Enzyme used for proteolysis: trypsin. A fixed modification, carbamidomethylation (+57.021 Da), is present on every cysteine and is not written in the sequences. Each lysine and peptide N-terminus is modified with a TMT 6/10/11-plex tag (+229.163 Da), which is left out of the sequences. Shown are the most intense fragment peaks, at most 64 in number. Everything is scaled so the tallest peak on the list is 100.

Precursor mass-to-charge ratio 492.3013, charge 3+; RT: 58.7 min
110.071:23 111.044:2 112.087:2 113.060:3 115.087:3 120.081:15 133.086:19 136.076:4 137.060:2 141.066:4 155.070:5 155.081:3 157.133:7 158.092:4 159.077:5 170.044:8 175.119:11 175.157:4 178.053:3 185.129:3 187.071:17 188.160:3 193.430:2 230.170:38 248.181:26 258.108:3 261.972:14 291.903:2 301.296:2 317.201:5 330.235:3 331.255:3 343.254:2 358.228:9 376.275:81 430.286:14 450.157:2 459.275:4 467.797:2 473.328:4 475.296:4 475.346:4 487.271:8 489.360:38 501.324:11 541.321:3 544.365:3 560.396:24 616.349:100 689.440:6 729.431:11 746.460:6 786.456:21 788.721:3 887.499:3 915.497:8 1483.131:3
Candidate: SLADIGEALK
Assignment confidence: 0.99
Modifications: only the fixed ones | Elemental formula: C60[13C]8H117N13[15N]2O20 | Monoisotopic mass: 1473.8808 Da | Matched intensity: 65% | Cleavages seen: 9 of 9 | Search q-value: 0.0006
Marked peaks:
157.133	internal LA-CO
159.077	internal AD-CO
185.129	internal LA
187.071	internal AD
230.170	intact tag
258.108	internal GEA
317.201	b1
376.275	y1
430.286	b2
473.328	a3
489.360	y2
501.324	b3
560.396	y3
616.349	b4
689.440	y4
729.431	b5
746.460	y5
786.456	b6
887.499	a7
915.497	b7